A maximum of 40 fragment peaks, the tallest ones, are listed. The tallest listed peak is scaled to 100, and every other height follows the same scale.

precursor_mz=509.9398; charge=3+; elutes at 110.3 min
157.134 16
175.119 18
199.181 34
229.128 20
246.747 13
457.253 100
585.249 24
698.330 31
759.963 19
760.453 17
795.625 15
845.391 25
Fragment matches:
y1 +R	175.119
y4 +PQG	457.253
y4^2	229.128
b5	585.249
b6 +I	698.330
b7 +F	845.391
Sequences that fit:
- DNHFAIFIIPQGR (highly likely)
Modified residues: none
Elemental formula: C71H106N20O18
Theoretical neutral mass: 1526.7994 Da
Precursor mass error: -1.2 ppm
Explained intensity: 66%
Protein's organism: Mus musculus
Measured neutral mass: 1526.798 Da
Order not fixed by the main ion series: D1-A5, P10-G12

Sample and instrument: Sample from Mus musculus. Protein cleavage by trypsin. Run on Orbitrap Exploris 480, fragmented with HCD.